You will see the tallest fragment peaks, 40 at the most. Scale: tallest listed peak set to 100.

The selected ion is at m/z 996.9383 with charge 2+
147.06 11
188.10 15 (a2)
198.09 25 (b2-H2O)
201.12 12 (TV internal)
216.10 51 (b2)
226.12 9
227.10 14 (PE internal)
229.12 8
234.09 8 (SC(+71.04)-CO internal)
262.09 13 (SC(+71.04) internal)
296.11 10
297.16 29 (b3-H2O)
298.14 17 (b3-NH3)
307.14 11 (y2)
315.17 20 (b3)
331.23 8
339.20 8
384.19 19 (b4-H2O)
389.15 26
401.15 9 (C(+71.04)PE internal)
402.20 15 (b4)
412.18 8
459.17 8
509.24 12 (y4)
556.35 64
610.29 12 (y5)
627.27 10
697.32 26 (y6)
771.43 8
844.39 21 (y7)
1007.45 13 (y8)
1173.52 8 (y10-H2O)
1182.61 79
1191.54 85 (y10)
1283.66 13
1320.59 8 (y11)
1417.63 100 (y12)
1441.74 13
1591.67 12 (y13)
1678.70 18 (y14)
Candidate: NTVSC(+71.04)PEPSYFSTTTC(+57.02)K (fairly confident, 90%)
Molecular formula: C84H129N21O31S2
Theoretical neutral mass: 1991.8605 Da
Precursor error: +0.8 ppm
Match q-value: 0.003
Source protein: Platelet-derived growth factor (PDGF) family profile domain-containing protein (DPMN_116218, A0A9D4QTC7)

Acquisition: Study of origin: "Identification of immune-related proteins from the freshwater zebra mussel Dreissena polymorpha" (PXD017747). The sample was taken from Dreissena polymorpha. Digestion protease: trypsin. Source instrument: Q Exactive HF.